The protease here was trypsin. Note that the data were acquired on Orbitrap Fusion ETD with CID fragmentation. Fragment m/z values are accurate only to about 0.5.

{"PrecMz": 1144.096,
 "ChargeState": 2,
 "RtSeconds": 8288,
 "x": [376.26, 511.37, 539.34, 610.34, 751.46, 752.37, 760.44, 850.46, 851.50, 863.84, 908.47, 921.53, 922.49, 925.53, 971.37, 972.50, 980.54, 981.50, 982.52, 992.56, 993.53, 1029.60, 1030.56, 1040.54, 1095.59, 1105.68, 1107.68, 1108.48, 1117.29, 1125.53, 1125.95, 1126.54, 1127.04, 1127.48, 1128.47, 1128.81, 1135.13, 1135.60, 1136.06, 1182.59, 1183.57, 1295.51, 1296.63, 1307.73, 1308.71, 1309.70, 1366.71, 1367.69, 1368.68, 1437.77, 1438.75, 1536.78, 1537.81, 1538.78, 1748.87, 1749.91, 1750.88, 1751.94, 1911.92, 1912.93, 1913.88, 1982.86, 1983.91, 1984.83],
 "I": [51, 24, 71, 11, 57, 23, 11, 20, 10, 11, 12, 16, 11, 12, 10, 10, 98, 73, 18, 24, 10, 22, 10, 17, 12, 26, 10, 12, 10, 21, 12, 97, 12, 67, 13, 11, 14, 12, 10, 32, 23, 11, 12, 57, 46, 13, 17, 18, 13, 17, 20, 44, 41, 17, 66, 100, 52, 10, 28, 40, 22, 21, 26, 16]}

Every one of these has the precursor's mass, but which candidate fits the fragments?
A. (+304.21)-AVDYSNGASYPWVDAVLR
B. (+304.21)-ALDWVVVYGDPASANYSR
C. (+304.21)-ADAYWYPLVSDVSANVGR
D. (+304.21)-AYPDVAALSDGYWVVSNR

Selected: D, (+304.21)-AYPDVAALSDGYWVVSNR.

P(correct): 0.90
Peak assignments:
760.44 y6
980.54 y8
1095.59 y9
1182.59 y10
1366.71 y12
1437.77 y13
1536.78 y14
1748.87 y16
1911.92 y17
539.34 b2
751.46 b4
850.46 b5
921.53 b6
992.56 b7
1105.68 b8
1307.73 b10
511.37 a2
376.26 y3 or b1
1135.13 precursor-18^2
752.37 b4 isotope
851.50 b5 isotope
922.49 b6 isotope
981.50 y8 isotope
993.53 b7 isotope
1183.57 y10 isotope
1308.71 b10 isotope
1367.69 y12 isotope
1537.81 y14 isotope
1912.93 y17 isotope